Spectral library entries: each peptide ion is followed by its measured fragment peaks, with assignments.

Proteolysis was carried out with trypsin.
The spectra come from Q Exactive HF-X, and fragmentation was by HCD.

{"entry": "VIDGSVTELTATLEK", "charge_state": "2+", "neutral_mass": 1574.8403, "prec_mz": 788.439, "ions": {"101.073": 10.0, "120.082": 4.5, "129.104": [7.0, "y1-H2O"], "130.088": [3.5, "y1-NH3"], "131.120": 5.2, "136.077": 3.4, "147.115": [9.0, "y1"], "157.136": 4.8, "159.078": 4.1, "159.094": 4.4, "185.132": 7.5, "185.167": [100.0, "a2"], "187.074": 14.9, "200.142": 8.7, "201.126": [4.0, "int. VT"], "204.137": 11.3, "213.163": [34.0, "b2"], "214.161": 5.3, "215.142": [3.8, "int. LT"], "225.126": 3.9, "226.122": 3.4, "228.137": 4.8, "229.120": [3.6, "int. ID"], "234.126": 3.6, "242.080": [5.0, "int. DGS-H2O"], "242.153": 23.6, "260.091": [6.9, "int. DGS"], "276.159": [4.6, "y2"], "286.144": [3.3, "int. IDG"], "300.159": 10.2, "303.207": 7.2, "313.192": 5.3, "317.185": 3.7, "328.191": [12.3, "b3"], "341.150": 15.1, "359.161": [8.3, "int. DGSV"], "389.248": [4.9, "y3"], "428.218": 5.3, "440.218": 4.9, "454.236": [8.4, "b5-H2O"], "458.231": 4.2, "472.246": [5.6, "b5"], "490.294": [9.3, "y4"], "553.310": [3.6, "b6-H2O"], "561.331": [10.3, "y5"], "662.382": [14.5, "y6"], "684.337": 4.0, "695.401": 3.4, "757.864": 29.6, "775.468": [12.0, "y7"], "812.889": 7.1, "813.380": 7.8, "873.474": 3.6, "904.510": [12.6, "y8"], "1005.559": [40.4, "y9"], "1102.544": 4.4, "1104.627": [14.3, "y10"], "1191.655": [6.1, "y11"], "1192.673": 4.5, "1231.602": 4.0, "1248.686": [12.5, "y12"], "1345.709": [4.3, "y13-H2O"], "1363.713": [37.5, "y13"], "1514.723": 15.2}}
ID confidence: very high, 99%

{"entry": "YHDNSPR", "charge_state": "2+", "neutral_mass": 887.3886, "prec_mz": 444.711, "ions": {"101.073": 11.9, "102.057": 7.4, "110.073": [53.8, "imm. H"], "127.089": 8.9, "129.104": 61.3, "130.089": 8.2, "136.064": 31.1, "136.078": [24.5, "imm. Y"], "141.068": 7.8, "147.114": 28.4, "149.047": 5.5, "155.084": 9.5, "158.094": [5.9, "y1-NH3"], "159.078": 7.5, "166.064": 18.3, "169.063": 9.2, "169.099": 5.3, "169.136": 13.6, "173.131": 12.1, "175.122": [11.7, "y1"], "185.167": 24.8, "186.126": 9.9, "187.074": 8.1, "197.130": 5.4, "201.126": 9.5, "213.162": 5.4, "215.142": 7.8, "217.297": 9.7, "226.121": 5.9, "244.133": 8.5, "272.173": [5.9, "y2"], "273.138": [17.8, "a2"], "284.107": 14.7, "297.158": 5.5, "300.926": 17.1, "301.133": [43.7, "b2"], "302.101": 6.0, "329.175": 5.4, "341.023": 17.0, "351.668": 8.0, "359.034": 37.5, "359.205": [5.0, "y3"], "363.174": [100.0, "y6++"], "371.691": 7.2, "417.653": 5.9, "417.746": 10.8, "426.245": 9.9, "427.186": 9.4, "429.206": 6.3, "436.191": [6.8, "p-NH3++"], "467.735": 10.7, "468.229": 5.2, "473.253": [29.5, "y4"], "488.251": 8.6, "534.271": 12.1, "546.291": 7.6, "550.318": 9.1, "550.815": 24.1, "560.919": 7.3, "588.281": [69.3, "y5"], "607.362": 8.7, "702.341": 9.7, "725.339": [9.6, "y6"], "750.379": 5.3}}
ID confidence: high, 90%

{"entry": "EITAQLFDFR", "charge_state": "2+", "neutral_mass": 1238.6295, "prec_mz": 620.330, "ions": {"101.073": [15.3, "imm. Q"], "120.083": [10.2, "imm. F"], "129.068": 7.1, "129.104": 17.8, "145.099": [13.9, "int. TA-CO"], "147.115": 6.1, "159.094": 11.8, "171.115": 23.7, "173.095": [17.0, "int. TA"], "173.131": 46.9, "175.122": [10.4, "y1"], "181.100": 20.2, "197.131": 24.0, "199.110": 24.5, "199.183": 70.5, "200.105": [7.4, "int. AQ"], "201.126": 12.9, "215.142": [100.0, "a2"], "225.126": [11.8, "b2-H2O"], "227.178": 35.3, "235.122": 12.3, "243.137": [21.5, "b2"], "272.128": 11.0, "280.169": 15.3, "298.181": 9.4, "300.949": 6.5, "301.155": [15.2, "int. TAQ"], "308.165": 20.6, "310.216": 32.9, "322.191": [84.6, "y2"], "326.175": [35.5, "b3-H2O"], "328.227": 17.9, "344.187": [7.6, "b3"], "350.151": 8.3, "351.207": 9.4, "371.197": 5.9, "379.202": 12.7, "385.213": 8.2, "397.212": [14.6, "b4-H2O"], "404.216": [9.4, "y6-H2O++"], "409.287": 9.2, "437.220": [15.0, "y3"], "446.278": 14.0, "525.274": [11.5, "b5-H2O"], "584.290": [33.6, "y4"], "627.349": 5.7, "632.359": 17.9, "675.379": 24.0, "675.880": 28.3, "684.053": 7.3, "684.386": 7.4, "697.375": [46.6, "y5"], "788.453": 12.3, "808.412": [17.4, "y6-NH3"], "825.435": [38.3, "y6"], "876.488": 7.2, "876.989": 11.7, "896.475": [36.0, "y7"], "901.536": 8.9, "926.518": 10.8, "977.046": 6.7, "997.523": [65.1, "y8"], "1115.634": 7.9, "1116.639": 8.0}}
ID confidence: very high, 99%